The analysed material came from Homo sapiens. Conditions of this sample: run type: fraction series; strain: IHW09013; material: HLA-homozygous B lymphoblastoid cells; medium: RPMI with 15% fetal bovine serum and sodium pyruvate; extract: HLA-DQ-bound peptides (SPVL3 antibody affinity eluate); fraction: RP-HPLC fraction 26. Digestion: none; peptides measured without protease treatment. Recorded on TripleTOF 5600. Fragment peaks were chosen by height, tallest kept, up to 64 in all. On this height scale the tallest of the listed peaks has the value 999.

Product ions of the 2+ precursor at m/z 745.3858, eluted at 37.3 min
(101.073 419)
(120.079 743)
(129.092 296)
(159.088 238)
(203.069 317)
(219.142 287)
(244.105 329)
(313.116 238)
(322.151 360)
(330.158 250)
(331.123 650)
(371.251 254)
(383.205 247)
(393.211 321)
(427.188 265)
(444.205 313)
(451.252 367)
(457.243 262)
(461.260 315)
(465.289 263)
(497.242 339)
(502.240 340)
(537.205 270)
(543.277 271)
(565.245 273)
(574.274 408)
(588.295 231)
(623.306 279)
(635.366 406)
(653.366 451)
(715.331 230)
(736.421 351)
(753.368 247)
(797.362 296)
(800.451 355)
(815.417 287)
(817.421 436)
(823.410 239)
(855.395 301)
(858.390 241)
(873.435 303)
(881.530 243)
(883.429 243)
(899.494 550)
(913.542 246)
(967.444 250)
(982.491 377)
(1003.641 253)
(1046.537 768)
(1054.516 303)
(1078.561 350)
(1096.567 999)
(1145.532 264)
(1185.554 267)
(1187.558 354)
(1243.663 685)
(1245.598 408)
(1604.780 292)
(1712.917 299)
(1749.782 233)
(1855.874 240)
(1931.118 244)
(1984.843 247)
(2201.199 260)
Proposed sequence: SDQLFYTKIFLD (confident)
Modifications: none | Molecular formula: C71H104N14O21 | Calculated mass: 1488.7500 Da | Precursor mass error: +4.7 ppm | Bond coverage: 8 of 11 | Residues whose order the peaks leave open: S1-D2, K8-I9, L11-D12
Fragment annotation: 635.37: y5; 736.42: y6 +T; 899.49: y7 +Y; 1046.54: y8 +F; 203.07: b2 +SD; 331.12: b3 +Q; 444.21: b4 +L; 855.40: b7 +FYT; 1096.57: b9 +KI; 1243.66: b10 +F; 313.12: b3-H2O; 427.19: b4-NH3; 1078.56: b9-H2O; 393.21: YTK internal; 101.07: imm(Q); 120.08: imm(F)